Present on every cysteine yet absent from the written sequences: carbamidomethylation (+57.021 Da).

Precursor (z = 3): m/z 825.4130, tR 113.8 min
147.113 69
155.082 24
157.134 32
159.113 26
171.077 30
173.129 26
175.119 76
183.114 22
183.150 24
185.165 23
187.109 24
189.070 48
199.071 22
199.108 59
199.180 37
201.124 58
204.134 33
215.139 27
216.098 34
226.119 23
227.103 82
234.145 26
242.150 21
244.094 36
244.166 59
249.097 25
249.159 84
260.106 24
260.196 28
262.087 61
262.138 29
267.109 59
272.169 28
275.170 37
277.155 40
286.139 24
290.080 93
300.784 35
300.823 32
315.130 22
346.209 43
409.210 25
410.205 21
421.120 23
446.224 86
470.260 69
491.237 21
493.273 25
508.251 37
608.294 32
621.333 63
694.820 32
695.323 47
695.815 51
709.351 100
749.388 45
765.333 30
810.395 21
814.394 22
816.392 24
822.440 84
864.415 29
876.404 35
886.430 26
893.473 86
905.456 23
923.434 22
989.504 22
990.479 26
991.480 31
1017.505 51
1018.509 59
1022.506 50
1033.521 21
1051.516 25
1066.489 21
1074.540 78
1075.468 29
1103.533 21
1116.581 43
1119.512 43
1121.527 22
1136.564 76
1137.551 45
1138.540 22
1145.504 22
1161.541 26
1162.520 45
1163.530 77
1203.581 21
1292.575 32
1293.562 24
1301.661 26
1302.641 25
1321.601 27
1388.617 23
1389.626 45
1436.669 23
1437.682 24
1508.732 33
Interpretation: Q[+0.9840]HLQIQSSQSSLNEAITDFAAGK [95%]
Modifications: deamidation on Q1; Chemical formula: C105H168N30O39; Monoisotopic mass: 2473.2085 Da; Share of listed intensity explained: 28%; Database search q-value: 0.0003; Measured neutral mass: 2473.217 Da; Residues the ladder does not order: Q1-H2, L3-Q4, S7-Q9, S11-L12
Assigned peaks:
* 147.113 = y1
* 187.109 = y2-NH3
* 204.134 = y2
* 249.097 = b2-H2O
* 267.109 = b2
* 275.170 = y3
* 315.130 = int. NEA
* 346.209 = y4
* 410.205 = b7-NH3++
* 493.273 = y5
* 508.251 = b4
* 608.294 = y6
* 621.333 = b5
* 709.351 = y7
* 749.388 = b6
* 822.440 = y8
* 893.473 = y9
* 905.456 = b8-H2O
* 991.480 = b18++
* 1022.506 = y10
* 1033.521 = b9-H2O
* 1051.516 = b9
* 1121.527 = b10-NH3
* 1136.564 = y11
* 1138.540 = b10

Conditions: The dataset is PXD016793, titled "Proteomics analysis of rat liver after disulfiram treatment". The biological source of the sample is Rattus norvegicus. The study asks how long-term dietary disulfiram changes the liver proteome in relation to its anti-obesity effects. Male Sprague-Dawley rats were fed standard diet alone or supplemented with a low or high dose of disulfiram for 12 weeks (8 per group). Livers were analysed by label-free proteomics. Sample conditions: strain: Sprague-Dawley; material: liver; treatment: disulfiram; dose: 100 mg/kg body weight; medium: standard diet; time: 12 weeks. Digestion: trypsin. Fragmentation by HCD; spectra measured on Q Exactive.